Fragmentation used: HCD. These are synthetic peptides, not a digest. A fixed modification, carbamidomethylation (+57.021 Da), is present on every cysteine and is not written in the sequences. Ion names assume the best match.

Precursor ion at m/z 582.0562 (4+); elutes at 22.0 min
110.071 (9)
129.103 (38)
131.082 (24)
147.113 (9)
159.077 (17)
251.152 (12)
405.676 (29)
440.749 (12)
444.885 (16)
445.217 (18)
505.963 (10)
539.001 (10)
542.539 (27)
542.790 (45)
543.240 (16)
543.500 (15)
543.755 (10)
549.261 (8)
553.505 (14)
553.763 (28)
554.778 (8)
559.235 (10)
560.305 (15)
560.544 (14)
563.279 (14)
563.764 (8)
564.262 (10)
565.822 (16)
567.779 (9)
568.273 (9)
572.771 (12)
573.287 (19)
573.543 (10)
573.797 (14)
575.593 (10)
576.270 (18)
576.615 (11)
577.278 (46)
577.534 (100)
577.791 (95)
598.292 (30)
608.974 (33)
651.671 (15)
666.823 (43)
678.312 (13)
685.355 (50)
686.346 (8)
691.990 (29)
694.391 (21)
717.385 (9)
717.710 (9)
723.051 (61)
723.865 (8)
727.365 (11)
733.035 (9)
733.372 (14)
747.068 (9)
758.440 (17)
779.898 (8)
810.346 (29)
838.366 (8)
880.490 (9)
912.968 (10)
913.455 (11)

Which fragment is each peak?
y1 +K at 147.11 | y2 2+ +N at 131.08 | y6 at 810.35 | y6 2+ at 405.68 | y9 2+ +GIK at 554.78 | y10 2+ +S at 598.29 | y11 2+ +H at 666.82 | y11 3+ at 444.89 | y15 3+ at 608.97 | y16 3+ +K at 651.67 | y17 3+ +T at 685.36 | y18 3+ +L at 723.05 | y18 4+ at 542.54 | b2 +SA at 159.08 | b8 at 880.49 | b8 2+ at 440.75 | b10 2+ +IH at 565.82 | b13 2+ +SGI at 694.39 | b14 2+ +K at 758.44 | b14 3+ at 505.96 | y1-H2O at 129.10 | int(IH) at 251.15 | immonium H at 110.07 | y11 3+ M+1 at 445.22 | y18 4+ M+1 at 542.79

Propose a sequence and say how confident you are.
SALTKHEIIHSGIKPYECNK (0.99)